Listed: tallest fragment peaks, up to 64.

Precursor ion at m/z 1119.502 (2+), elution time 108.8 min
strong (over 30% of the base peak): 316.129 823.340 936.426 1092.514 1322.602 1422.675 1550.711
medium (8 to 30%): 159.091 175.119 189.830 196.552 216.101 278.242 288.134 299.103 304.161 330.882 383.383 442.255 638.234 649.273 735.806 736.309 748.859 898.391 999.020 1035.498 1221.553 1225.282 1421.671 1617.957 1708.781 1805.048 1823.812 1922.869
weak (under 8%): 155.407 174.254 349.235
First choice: WEVDGTEVTEGVLSSSEEER
Confidence: firm
PTMs: none
Chemical formula: C93H144N24O40
Calculated monoisotopic mass: 2236.9972 Da
Matched intensity: 78%
Bond coverage: 15 of 19
Order taken from the database: W1-E2, G5-T6, S16-E18
Interpreted peaks: 175.119: y1 | 304.161: y2 | 649.273: y5 | 736.309: y6 | 823.340: y7 | 936.426: y8 | 1035.498: y9 | 1092.514: y10 | 1221.553: y11 | 1322.602: y12 | 1421.671: y13 | 1550.711: y14 | 1708.781: y16 | 1823.812: y17 | 1922.869: y18 | 316.129: b2 | 898.391: b8-H2O | 288.134: a2 | 159.091: Imm-W | 1422.675: y13 13C

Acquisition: organism=Sparus aurata. Sample details: material: liver; trial: overcrowding; time: 54 days. Proteins were proteolysed with trypsin. Acquired on Q Exactive.